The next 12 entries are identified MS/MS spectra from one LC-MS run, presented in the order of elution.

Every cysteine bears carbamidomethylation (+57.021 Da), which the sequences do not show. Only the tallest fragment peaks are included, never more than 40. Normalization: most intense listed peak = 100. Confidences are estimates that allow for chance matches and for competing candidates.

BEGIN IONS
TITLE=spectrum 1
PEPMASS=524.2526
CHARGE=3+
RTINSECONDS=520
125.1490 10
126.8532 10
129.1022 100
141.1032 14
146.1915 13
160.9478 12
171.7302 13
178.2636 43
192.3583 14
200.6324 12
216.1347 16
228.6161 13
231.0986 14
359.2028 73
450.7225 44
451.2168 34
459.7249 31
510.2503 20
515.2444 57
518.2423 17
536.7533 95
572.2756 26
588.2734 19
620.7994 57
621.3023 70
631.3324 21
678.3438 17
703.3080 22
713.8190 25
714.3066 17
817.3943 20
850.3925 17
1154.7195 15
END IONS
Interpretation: DSKPAPGSKDNDPSR (99%)
Calculated mass: 1569.7383 Da | Explained intensity: 43% | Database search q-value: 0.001 | Precursor neutral mass: 1569.736 Da
Annotation:
359.2028: y3
588.2734: y5
703.3080: y6
459.7249: y8²⁺
536.7533: y10²⁺
572.2756: y11²⁺
620.7994: y12²⁺
228.6161: y4-H2O²⁺
518.2423: precursor-H2O³⁺
621.3023: y12²⁺ isotope

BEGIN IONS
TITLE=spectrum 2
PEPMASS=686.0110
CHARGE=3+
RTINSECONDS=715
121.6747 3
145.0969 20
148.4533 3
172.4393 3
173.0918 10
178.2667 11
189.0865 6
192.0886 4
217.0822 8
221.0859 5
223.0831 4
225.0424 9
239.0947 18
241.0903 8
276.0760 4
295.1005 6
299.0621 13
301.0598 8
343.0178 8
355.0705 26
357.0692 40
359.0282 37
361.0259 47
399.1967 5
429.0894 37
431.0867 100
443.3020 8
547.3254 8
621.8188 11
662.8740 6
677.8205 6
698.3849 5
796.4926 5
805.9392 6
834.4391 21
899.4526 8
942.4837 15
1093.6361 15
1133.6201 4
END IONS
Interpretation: TASEGSEAETPEAPKQPAKK (90%)
Calculated mass: 2055.0120 Da | Explained intensity: 19% | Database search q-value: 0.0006 | Protein: La-related protein 7 (Larp7, Q05CL8) | Precursor neutral mass: 2055.011 Da
Annotation:
443.3020: y4
796.4926: y7
1093.6361: y10
547.3254: y10²⁺
805.9392: y15²⁺
834.4391: y16²⁺
942.4837: y18²⁺
173.0918: b2
145.0969: a2

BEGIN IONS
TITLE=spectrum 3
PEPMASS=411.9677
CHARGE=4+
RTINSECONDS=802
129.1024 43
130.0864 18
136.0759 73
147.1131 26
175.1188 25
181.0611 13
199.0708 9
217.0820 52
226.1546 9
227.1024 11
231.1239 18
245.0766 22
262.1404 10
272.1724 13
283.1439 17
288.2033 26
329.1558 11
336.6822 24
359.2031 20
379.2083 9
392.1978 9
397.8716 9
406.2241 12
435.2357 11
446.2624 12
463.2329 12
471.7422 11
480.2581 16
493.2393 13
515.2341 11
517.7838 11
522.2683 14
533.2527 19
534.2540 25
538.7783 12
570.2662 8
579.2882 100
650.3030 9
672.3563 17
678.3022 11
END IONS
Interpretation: KDVHMPKHPELADK (90%)
Calculated mass: 1643.8454 Da | Explained intensity: 25% | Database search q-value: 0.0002 | Precursor neutral mass: 1643.842 Da
Annotation:
147.1131: y1
262.1404: y2
446.2624: y4
672.3563: y6
336.6822: y6²⁺
517.7838: y9²⁺
480.2581: b4
129.1024: y1-H2O
130.0864: y1-NH3
227.1024: b2-NH3
463.2329: b4-NH3

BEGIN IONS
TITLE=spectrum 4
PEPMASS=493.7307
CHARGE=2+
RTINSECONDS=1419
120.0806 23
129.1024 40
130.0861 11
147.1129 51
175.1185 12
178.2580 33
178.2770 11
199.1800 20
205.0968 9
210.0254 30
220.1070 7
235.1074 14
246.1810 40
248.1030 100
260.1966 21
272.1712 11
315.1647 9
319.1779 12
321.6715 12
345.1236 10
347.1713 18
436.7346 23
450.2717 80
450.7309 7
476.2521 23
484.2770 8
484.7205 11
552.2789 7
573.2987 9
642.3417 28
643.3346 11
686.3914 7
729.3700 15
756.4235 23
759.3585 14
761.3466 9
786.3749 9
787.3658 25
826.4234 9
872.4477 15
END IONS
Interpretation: CPSPCLPR (90%)
Calculated mass: 985.4474 Da | Explained intensity: 13% | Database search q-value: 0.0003 | Protein: Late cornified envelope-like proline-rich protein 1 (Lelp1, Q9DAE3) | Precursor neutral mass: 985.447 Da
Annotation:
175.1185: y1
272.1712: y2
642.3417: y5
321.6715: y5²⁺
729.3700: y6
826.4234: y7
345.1236: b3
484.7205: precursor-H2O²⁺

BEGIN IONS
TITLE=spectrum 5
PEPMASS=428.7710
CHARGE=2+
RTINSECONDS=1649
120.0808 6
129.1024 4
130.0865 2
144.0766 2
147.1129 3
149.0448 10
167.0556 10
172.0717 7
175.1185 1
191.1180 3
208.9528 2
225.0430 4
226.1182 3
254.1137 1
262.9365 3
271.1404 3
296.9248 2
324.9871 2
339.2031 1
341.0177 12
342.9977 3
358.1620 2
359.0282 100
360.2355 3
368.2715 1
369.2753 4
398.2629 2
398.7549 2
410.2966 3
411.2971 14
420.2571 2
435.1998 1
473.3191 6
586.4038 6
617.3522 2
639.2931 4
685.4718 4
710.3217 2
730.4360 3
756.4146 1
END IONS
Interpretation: GNVLKGLR (90%)
Calculated mass: 855.5290 Da | Explained intensity: 13% | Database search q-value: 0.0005 | Protein: Zinc finger protein 105 (Zfp105, G3X9I0) | Precursor neutral mass: 855.527 Da
Annotation:
175.1185: y1
473.3191: y4
586.4038: y5
685.4718: y6
172.0717: b2
271.1404: b3
254.1137: b3-NH3
144.0766: a2
420.2571: precursor-NH3²⁺

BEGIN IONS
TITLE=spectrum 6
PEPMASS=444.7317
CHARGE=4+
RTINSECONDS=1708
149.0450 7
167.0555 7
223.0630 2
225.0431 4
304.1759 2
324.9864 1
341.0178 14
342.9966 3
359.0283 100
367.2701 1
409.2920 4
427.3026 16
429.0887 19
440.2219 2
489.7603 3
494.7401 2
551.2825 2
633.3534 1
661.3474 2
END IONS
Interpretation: RFPPYHVGQTFDRR (90%)
Calculated mass: 1774.9016 Da | Explained intensity: 5% | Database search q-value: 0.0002 | Protein: Y-box-binding protein 3 (Ybx3, Q9JKB3) | Precursor neutral mass: 1774.898 Da
Annotation:
440.2219: y7²⁺
489.7603: y8²⁺
304.1759: b2
661.3474: b5
633.3534: a5

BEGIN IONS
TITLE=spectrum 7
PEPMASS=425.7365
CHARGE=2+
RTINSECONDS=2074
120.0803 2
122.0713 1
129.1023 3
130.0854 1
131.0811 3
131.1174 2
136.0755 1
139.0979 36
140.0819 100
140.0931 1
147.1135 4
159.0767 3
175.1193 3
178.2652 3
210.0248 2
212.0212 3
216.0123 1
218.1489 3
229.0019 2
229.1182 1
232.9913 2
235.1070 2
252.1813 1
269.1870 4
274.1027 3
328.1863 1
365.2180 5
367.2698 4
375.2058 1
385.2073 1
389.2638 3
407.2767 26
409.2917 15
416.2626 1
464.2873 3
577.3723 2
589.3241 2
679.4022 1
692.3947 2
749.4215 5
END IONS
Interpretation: TGDLVFAK (90%)
Calculated mass: 849.4596 Da | Explained intensity: 16% | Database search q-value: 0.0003 | Protein: HDGF like 1 (Hdgfl1, Q2VPR5) | Precursor neutral mass: 849.458 Da
Annotation:
147.1135: y1
218.1489: y2
365.2180: y3
464.2873: y4
577.3723: y5
692.3947: y6
749.4215: y7
375.2058: y7²⁺
159.0767: b2
274.1027: b3
129.1023: y1-H2O
130.0854: y1-NH3
131.0811: a2
120.0803: immonium F

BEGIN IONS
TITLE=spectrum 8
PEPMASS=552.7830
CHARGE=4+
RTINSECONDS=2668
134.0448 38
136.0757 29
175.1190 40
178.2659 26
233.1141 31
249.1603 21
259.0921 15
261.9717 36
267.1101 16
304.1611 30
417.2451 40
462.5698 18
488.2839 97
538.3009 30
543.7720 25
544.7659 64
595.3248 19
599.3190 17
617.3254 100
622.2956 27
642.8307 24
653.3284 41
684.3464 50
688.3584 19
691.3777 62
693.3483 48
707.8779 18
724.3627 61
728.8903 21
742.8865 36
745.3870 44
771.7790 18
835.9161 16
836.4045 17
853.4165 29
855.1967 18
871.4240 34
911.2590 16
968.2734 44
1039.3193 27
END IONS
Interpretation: FRGQAEDRQPVTVADYISR (90%)
Calculated mass: 2207.1083 Da | Explained intensity: 34% | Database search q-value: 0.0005 | Protein: RNA-binding protein FXR1 (Fxr1, Q61584) | Precursor neutral mass: 2207.103 Da
Annotation:
175.1190: y1
538.3009: y4
653.3284: y5
724.3627: y6
544.7659: b9²⁺
642.8307: b11²⁺
693.3483: b12²⁺
462.5698: b12³⁺
742.8865: b13²⁺
835.9161: b15²⁺
684.3464: b12-H2O²⁺
136.0757: immonium Y

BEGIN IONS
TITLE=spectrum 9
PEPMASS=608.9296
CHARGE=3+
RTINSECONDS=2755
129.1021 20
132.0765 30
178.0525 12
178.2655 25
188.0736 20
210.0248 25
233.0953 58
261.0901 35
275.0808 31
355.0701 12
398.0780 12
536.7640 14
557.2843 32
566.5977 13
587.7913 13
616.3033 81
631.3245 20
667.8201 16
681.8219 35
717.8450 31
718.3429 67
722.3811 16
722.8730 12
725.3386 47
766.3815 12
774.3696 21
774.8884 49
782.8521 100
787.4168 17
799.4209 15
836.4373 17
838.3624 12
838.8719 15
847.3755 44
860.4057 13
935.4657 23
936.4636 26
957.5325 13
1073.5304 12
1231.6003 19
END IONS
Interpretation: MEDSMGGCGIRPWGSGK (99%)
Calculated mass: 1823.7753 Da | Explained intensity: 50% | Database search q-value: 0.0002 | Protein: Intracellular hyaluronan-binding protein 4 (Habp4, Q9JKS5) | Precursor neutral mass: 1823.767 Da
Annotation:
631.3245: y6
787.4168: y7
957.5325: y9
587.7913: y11²⁺
1231.6003: y12
616.3033: y12²⁺
681.8219: y13²⁺
725.3386: y14²⁺
782.8521: y15²⁺
847.3755: y16²⁺
261.0901: b2
129.1021: y1-H2O
838.3624: y16-H2O²⁺
233.0953: a2
275.0808: int GGC

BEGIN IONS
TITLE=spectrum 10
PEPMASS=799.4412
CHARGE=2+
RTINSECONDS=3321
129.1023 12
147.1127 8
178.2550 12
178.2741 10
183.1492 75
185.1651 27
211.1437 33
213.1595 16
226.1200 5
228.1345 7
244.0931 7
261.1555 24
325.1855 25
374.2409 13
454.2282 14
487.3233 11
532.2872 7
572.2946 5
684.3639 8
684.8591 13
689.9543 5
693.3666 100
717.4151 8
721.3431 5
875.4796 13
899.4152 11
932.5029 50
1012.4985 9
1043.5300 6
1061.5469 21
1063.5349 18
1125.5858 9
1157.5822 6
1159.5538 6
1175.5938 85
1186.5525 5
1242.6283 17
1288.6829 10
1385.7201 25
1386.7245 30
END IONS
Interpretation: LVPINEGGTTELLNK (99%)
Calculated mass: 1596.8723 Da | Explained intensity: 84% | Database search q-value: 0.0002 | Protein: Leucine zipper transcription factor-like protein 1 (Lztfl1, Q9JHQ5) | Precursor neutral mass: 1596.868 Da
Annotation:
147.1127: y1
261.1555: y2
374.2409: y3
487.3233: y4
717.4151: y6
875.4796: y8
932.5029: y9
1061.5469: y10
1175.5938: y11
1288.6829: y12
1385.7201: y13
693.3666: y13²⁺
213.1595: b2
129.1023: y1-H2O
1043.5300: y10-H2O
1157.5822: y11-H2O
684.3639: y13-H2O²⁺
684.8591: y13-NH3²⁺
185.1651: a2
183.1492: int PI-CO
211.1437: int PI
228.1345: int IN
244.0931: int NE
325.1855: int PIN
454.2282: int PINE
1386.7245: y13 isotope

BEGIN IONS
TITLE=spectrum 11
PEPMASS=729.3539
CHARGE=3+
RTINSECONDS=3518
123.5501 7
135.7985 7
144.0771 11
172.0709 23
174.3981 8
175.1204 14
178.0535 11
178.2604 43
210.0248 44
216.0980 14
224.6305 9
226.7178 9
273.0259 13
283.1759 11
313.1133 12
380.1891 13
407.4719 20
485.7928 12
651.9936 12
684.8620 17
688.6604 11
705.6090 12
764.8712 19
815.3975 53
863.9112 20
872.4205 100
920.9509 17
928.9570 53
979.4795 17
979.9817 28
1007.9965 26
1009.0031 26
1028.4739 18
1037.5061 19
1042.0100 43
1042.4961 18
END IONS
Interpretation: NGGTLNTCALRPMYIYGER (99%)
Calculated mass: 2185.0408 Da | Explained intensity: 54% | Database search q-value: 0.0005 | Protein: 3 beta-hydroxysteroid dehydrogenase/Delta 5-->4-isomerase type 1 (Hsd3b1, P24815) | Precursor neutral mass: 2185.040 Da
Annotation:
175.1204: y1
1028.4739: y8
684.8620: y11²⁺
764.8712: y12²⁺
815.3975: y13²⁺
872.4205: y14²⁺
928.9570: y15²⁺
979.4795: y16²⁺
1007.9965: y17²⁺
172.0709: b2
863.9112: y14-NH3²⁺
313.1133: b4-NH3
144.0771: a2
216.0980: int NT
979.9817: y16²⁺ isotope

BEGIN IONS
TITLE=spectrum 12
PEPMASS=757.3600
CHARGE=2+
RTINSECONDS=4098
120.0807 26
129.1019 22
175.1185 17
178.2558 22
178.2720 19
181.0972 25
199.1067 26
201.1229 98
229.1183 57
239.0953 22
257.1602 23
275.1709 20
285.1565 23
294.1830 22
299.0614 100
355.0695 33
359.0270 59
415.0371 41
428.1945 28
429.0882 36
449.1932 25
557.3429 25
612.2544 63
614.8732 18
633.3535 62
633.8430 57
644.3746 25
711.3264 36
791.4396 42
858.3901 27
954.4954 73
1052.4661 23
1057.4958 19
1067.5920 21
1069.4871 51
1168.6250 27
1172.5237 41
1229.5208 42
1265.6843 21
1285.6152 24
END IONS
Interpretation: DIIDSFYQEQKQ (90%)
Calculated mass: 1512.7096 Da | Explained intensity: 21% | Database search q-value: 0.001 | Protein: Long-chain-fatty-acid--CoA ligase ACSBG1 (Acsbg1, Q99PU5) | Precursor neutral mass: 1512.705 Da
Annotation:
275.1709: y2
1057.4958: y8
1172.5237: y9
1285.6152: y10
229.1183: b2
257.1602: y2-H2O
201.1229: a2
120.0807: immonium F

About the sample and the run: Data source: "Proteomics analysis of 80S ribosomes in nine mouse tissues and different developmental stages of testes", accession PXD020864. Species sampled: Mus musculus. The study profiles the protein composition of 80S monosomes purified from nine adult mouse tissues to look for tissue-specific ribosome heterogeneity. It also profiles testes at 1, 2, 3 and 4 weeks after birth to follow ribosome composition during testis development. Sample details: material: testis; time: adult; extract: 80S ribosome (monosome) proteins. The proteins had been digested by trypsin. Instrument: Orbitrap Fusion Lumos, HCD.